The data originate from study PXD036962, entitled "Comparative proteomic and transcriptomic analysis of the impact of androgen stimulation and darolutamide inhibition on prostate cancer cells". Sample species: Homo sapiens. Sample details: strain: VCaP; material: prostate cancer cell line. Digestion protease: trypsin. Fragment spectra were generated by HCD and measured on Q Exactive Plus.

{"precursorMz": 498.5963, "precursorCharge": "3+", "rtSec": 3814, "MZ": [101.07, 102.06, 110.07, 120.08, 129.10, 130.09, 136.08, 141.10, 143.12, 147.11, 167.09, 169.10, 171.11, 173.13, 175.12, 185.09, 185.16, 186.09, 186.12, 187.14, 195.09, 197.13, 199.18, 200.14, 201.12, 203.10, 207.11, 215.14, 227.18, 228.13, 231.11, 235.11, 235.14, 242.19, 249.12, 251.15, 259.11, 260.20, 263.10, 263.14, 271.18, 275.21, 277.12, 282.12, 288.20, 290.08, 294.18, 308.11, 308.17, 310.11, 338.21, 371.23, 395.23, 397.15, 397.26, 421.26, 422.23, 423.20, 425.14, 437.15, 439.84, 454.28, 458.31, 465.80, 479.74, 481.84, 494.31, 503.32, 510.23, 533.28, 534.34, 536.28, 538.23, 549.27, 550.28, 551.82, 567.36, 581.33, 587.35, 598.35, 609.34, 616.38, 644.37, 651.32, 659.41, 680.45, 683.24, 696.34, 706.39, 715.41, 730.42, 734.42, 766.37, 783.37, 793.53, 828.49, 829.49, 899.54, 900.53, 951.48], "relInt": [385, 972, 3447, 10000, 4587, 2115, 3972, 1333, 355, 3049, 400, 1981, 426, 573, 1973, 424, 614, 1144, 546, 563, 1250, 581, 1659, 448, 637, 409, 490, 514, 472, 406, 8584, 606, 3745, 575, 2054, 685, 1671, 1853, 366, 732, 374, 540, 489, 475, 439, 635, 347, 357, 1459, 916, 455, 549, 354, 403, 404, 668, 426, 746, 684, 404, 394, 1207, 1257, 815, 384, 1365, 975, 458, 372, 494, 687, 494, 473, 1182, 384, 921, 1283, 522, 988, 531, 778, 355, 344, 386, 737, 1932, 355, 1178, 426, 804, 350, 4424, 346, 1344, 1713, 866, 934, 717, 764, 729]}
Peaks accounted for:
147.11 → y_1
260.20 → y_2
397.26 → y_3
454.28 → y_4
567.36 → y_5
680.45 → y_6
793.53 → y_7
465.80 → y_8²⁺
494.31 → y_9²⁺
551.82 → y_10²⁺
609.34 → y_11²⁺
277.12 → b_2
549.27 → b_10²⁺
129.10 → y_1-H2O
130.09 → y_1-NH3
242.19 → y_2-H2O
259.11 → b_2-H2O
683.24 → b_6-H2O
102.06 → a_1
249.12 → a_2
308.17 → internal GHL
310.11 → internal N(deam)GH
421.26 → internal GHLL
425.14 → internal DN(deam)GH
110.07 → H immonium
120.08 → F immonium
Top hit: EFDN(deam)GHLLLGHLK (99%)
Mods: deamidation on N4; Elemental formula: C68H104N18O20; Calculated monoisotopic mass: 1492.7674 Da; Share of listed intensity explained: 41%; Bonds covered: 11 of 12; Protein: E3 SUMO-protein ligase ZNF451 (ZNF451, Q9Y4E5); Residues: 179-191; Precursor neutral mass: 1492.767 Da; Stretches of unproven order: E1-F2